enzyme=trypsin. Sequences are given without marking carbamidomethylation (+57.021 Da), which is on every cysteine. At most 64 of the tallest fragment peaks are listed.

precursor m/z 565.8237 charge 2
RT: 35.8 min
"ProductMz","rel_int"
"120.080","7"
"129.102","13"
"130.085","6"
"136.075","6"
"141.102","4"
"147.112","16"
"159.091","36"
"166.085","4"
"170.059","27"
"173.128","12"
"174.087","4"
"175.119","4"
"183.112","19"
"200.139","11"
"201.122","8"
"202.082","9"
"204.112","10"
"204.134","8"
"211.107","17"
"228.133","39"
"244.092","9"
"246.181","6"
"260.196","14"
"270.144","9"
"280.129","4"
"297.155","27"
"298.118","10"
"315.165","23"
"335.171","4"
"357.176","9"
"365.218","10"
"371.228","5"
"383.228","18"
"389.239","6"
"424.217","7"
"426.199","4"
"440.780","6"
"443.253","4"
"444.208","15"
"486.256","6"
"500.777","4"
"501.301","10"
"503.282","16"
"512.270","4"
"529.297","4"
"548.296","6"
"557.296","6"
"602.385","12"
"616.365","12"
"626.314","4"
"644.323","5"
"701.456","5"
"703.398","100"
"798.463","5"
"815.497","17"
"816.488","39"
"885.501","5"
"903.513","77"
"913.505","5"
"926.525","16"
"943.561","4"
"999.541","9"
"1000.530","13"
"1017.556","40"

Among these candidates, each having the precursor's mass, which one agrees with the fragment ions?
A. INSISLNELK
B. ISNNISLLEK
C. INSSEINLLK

The answer is A, INSISLNELK.

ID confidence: 99%
Interpreted peaks: y6+ 703.398; y8+ 903.513; y9+ 1017.556; b2+ 228.133; y7+ 816.488; b3-H2O+ 297.155; b3+ 315.165; int(SI-H2O) 183.112; b2-NH3+ 211.107; y4+ 503.282; y1+ 147.112; int(SLNE) 444.208; y2+ 260.196; y9-NH3+ 1000.530; y1-H2O+ 129.102; int(SI-CO) 173.128; y5+ 616.365; a2+ 200.139; int(LNE) 357.176; y9-H2O+ 999.541; int(NE) 244.092; int(NS) 202.082; int(SI) 201.122; y1-NH3+ 130.085; y4-NH3+ 486.256; y3+ 389.239; y3-H2O+ 371.228; y8-H2O+ 885.501; y7-H2O+ 798.463; int(NS-CO) 174.087; y8-H2O++ 443.253